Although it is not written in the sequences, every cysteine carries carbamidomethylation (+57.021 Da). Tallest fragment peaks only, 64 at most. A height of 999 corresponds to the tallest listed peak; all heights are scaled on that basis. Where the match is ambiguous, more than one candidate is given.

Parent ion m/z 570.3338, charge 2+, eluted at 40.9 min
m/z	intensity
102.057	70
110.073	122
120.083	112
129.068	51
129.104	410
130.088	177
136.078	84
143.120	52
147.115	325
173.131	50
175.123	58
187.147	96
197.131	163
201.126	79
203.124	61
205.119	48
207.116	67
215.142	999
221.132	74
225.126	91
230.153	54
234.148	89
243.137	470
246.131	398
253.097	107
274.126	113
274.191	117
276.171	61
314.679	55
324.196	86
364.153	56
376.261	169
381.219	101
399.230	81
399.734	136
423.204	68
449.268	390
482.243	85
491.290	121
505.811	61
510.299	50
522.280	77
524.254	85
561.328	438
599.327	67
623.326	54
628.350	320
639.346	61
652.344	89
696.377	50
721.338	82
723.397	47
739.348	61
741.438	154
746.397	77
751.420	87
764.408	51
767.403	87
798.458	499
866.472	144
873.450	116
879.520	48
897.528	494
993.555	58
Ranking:
- EIVGIHDTKK, 99%
Molecular formula: C50H86N14O16; Theoretical neutral mass: 1138.6346 Da; Backbone bonds with an ion: 8 of 9; Neutral mass: 1138.653 Da; Order not shown by the fragments: T8-K9
Ions assigned: [(102.06, "a1"), (110.07, "Imm-H"), (129.10, "y1-H2O"), (130.09, "y1-NH3"), (147.12, "y1"), (215.14, "a2"), (225.13, "b2-H2O"), (230.15, "TK internal"), (243.14, "b2"), (253.10, "HD internal"), (314.68, "y5 2+"), (324.20, "b3-H2O"), (376.26, "y3"), (381.22, "b4-H2O"), (399.23, "b4"), (399.73, "y7 2+"), (423.20, "GIHD internal"), (449.27, "y8 2+"), (482.24, "HDTK internal"), (491.29, "y4"), (505.81, "y9 2+"), (561.33, "p-H2O 2+"), (628.35, "y5"), (741.44, "y6"), (746.40, "b7-H2O"), (764.41, "b7"), (798.46, "y7"), (879.52, "y8-H2O"), (897.53, "y8"), (993.56, "b9")]

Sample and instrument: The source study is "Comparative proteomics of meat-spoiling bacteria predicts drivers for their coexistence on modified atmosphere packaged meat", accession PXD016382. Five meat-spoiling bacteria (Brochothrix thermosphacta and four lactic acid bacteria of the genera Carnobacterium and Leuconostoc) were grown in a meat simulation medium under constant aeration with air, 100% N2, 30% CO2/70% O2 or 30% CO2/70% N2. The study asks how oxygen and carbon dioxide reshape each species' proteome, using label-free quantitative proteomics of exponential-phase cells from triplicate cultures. The sample: material: bacterial cells; medium: meat simulation medium; time: exponential growth phase. Cleaved with trypsin. For these measurements the instrument was Q Exactive HF-X and fragmentation was done by HCD.